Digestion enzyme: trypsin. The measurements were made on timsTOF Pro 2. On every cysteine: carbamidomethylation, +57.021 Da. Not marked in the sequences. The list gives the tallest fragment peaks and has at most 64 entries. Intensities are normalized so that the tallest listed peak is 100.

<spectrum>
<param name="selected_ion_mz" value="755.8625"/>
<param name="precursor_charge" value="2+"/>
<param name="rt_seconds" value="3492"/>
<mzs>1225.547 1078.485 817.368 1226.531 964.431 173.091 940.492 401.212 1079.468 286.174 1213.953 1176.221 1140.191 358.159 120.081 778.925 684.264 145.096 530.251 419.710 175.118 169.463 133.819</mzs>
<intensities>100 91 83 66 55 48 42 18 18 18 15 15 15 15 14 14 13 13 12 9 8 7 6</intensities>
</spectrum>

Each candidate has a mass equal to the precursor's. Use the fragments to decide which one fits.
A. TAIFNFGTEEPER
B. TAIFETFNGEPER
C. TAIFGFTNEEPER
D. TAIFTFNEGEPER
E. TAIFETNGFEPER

TAIFNFGTEEPER, option A.

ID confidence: 0.99
Peaks accounted for:
120.081 → imm(F)
145.096 → a2
173.091 → b2
175.118 → y1
286.174 → b3
401.212 → y3
530.251 → y4
817.368 → y7
964.431 → y8
1078.485 → y9
1225.547 → y10